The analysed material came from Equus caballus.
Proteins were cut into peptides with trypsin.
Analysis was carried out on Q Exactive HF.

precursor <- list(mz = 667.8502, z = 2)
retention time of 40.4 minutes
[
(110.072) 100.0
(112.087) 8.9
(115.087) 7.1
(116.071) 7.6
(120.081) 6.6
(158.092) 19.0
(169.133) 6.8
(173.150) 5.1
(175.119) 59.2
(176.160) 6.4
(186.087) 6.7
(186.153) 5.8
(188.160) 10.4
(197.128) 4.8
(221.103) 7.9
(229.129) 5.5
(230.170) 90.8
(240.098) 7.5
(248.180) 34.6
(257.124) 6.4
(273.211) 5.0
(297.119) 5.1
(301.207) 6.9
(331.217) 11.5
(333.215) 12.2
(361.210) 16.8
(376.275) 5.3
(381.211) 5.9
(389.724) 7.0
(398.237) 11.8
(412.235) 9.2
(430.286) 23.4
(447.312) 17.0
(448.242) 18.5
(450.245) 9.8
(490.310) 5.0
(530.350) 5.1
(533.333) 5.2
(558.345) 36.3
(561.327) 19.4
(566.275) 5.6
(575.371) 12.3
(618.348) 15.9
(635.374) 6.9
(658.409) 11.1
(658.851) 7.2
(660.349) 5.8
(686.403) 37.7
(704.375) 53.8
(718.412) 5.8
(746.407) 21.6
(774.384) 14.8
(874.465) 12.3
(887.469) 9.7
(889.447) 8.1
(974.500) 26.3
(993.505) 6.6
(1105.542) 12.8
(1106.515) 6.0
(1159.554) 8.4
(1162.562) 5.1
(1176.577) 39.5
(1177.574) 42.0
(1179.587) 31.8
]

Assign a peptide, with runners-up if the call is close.
[TMT6plex]-MSLGQQQSAR
How sure: 0.99
Also possible: none close

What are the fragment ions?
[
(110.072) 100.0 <unassigned>
(112.087) 8.9 <imm R-NH3>
(115.087) 7.1 <unassigned>
(116.071) 7.6 <unassigned>
(120.081) 6.6 <unassigned>
(158.092) 19.0 <y1-NH3>
(169.133) 6.8 <unassigned>
(173.150) 5.1 <unassigned>
(175.119) 59.2 <y1>
(176.160) 6.4 <unassigned>
(186.087) 6.7 <unassigned>
(186.153) 5.8 <unassigned>
(188.160) 10.4 <unassigned>
(197.128) 4.8 <unassigned>
(221.103) 7.9 <unassigned>
(229.129) 5.5 <y2-NH3>
(230.170) 90.8 <cleaved tag>
(240.098) 7.5 <unassigned>
(248.180) 34.6 <unassigned>
(257.124) 6.4 <unassigned>
(273.211) 5.0 <unassigned>
(297.119) 5.1 <unassigned>
(301.207) 6.9 <unassigned>
(331.217) 11.5 <unassigned>
(333.215) 12.2 <a1>
(361.210) 16.8 <b1>
(376.275) 5.3 <unassigned>
(381.211) 5.9 <unassigned>
(389.724) 7.0 <unassigned>
(398.237) 11.8 <unassigned>
(412.235) 9.2 <unassigned>
(430.286) 23.4 <unassigned>
(447.312) 17.0 <unassigned>
(448.242) 18.5 <b2>
(450.245) 9.8 <unassigned>
(490.310) 5.0 <unassigned>
(530.350) 5.1 <unassigned>
(533.333) 5.2 <a3>
(558.345) 36.3 <unassigned>
(561.327) 19.4 <b3>
(566.275) 5.6 <unassigned>
(575.371) 12.3 <unassigned>
(618.348) 15.9 <b4>
(635.374) 6.9 <unassigned>
(658.409) 11.1 <unassigned>
(658.851) 7.2 <parent-H2O(2+)>
(660.349) 5.8 <unassigned>
(686.403) 37.7 <unassigned>
(704.375) 53.8 <unassigned>
(718.412) 5.8 <a5>
(746.407) 21.6 <b5>
(774.384) 14.8 <y7>
(874.465) 12.3 <b6>
(887.469) 9.7 <y8>
(889.447) 8.1 <unassigned>
(974.500) 26.3 <y9>
(993.505) 6.6 <unassigned>
(1105.542) 12.8 <unassigned>
(1106.515) 6.0 <unassigned>
(1159.554) 8.4 <unassigned>
(1162.562) 5.1 <unassigned>
(1176.577) 39.5 <unassigned>
(1177.574) 42.0 <unassigned>
(1179.587) 31.8 <unassigned>
]

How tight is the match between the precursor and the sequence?
The expected m/z is 667.8560, making the error -8.7 ppm.

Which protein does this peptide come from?
LIM and cysteine-rich domains protein 1 (LMCD1, A0A9L0SPP5), residues 38 to 47.

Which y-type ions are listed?
y1, y7, y8 and y9.

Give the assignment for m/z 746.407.
m/z: 746.407 | Ion: b5 | Description: the first 5 residues (MSLGQ), charge 1+